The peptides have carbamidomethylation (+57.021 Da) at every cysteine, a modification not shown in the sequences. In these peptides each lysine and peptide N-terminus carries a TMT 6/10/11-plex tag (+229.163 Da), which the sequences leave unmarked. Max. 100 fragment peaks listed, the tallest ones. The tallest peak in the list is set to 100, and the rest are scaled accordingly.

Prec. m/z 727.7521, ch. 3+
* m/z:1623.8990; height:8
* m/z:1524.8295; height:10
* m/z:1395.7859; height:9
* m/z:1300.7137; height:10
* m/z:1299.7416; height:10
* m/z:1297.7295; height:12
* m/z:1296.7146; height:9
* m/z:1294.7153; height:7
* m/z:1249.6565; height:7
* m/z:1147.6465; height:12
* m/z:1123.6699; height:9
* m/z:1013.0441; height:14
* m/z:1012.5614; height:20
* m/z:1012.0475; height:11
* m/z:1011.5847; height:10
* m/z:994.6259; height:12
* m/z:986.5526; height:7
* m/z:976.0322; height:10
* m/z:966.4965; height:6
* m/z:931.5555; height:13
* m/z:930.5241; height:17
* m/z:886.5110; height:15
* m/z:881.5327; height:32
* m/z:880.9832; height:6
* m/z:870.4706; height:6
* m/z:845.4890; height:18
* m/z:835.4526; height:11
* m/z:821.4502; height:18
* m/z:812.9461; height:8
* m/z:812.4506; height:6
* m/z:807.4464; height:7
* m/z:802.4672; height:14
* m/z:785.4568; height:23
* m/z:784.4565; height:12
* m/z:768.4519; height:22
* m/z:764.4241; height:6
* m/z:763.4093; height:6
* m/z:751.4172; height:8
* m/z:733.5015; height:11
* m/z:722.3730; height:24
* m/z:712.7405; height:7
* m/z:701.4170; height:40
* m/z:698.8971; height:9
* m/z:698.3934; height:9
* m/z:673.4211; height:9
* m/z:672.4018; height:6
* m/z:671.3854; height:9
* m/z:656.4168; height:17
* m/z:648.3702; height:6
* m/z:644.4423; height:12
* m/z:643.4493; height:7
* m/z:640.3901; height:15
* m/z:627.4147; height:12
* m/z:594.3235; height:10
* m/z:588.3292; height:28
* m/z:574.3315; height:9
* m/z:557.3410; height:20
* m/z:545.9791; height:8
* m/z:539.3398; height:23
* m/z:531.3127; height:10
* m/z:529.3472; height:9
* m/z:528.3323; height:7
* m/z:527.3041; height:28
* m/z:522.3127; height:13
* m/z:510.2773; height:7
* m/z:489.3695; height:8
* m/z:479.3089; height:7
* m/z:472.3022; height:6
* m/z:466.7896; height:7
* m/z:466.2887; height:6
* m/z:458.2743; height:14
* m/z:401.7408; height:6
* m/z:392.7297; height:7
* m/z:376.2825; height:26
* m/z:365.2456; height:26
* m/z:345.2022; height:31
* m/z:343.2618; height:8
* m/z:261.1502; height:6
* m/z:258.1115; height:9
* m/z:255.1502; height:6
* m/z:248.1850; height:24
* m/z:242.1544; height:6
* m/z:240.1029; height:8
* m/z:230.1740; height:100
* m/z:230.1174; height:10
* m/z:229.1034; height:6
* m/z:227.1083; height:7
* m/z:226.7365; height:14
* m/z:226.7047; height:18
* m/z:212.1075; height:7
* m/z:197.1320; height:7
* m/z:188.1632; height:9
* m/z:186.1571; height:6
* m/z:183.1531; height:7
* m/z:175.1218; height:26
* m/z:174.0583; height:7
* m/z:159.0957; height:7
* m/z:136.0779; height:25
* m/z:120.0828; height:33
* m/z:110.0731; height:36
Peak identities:
* 175.1218 = y1
* 230.1740 = tag ion
* 255.1502 = y2-NH3
* 345.2022 = b1
* 510.2773 = y5-NH3
* 527.3041 = y5
* 531.3127 = b3
* 588.3292 = b4
* 640.3901 = y6
* 673.4211 = a5
* 701.4170 = b5
* 751.4172 = y7-NH3
* 768.4519 = y7
* 784.4565 = b6-H2O
* 802.4672 = b6
* 881.5327 = y8
* 930.5241 = b7
* 994.6259 = y9
* 1123.6699 = y10
* 1300.7137 = b10
* 1395.7859 = b11-H2O
* 1524.8295 = b12-NH3
Suggested sequence: N(+0.98)SVGLTQQEILQLPTGPR, almost certain, 99%
Formula: C92[13C]4H162N25[15N]O31
Monoisotopic mass: 2180.2004 Da
Explained intensity: 34%
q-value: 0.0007
Observed mass: 2180.234 Da

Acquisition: Sample: Arabidopsis thaliana. The sample: material: whole seedlings. Proteolytic enzyme: trypsin. The instrument was Q Exactive, and the fragmentation method was HCD.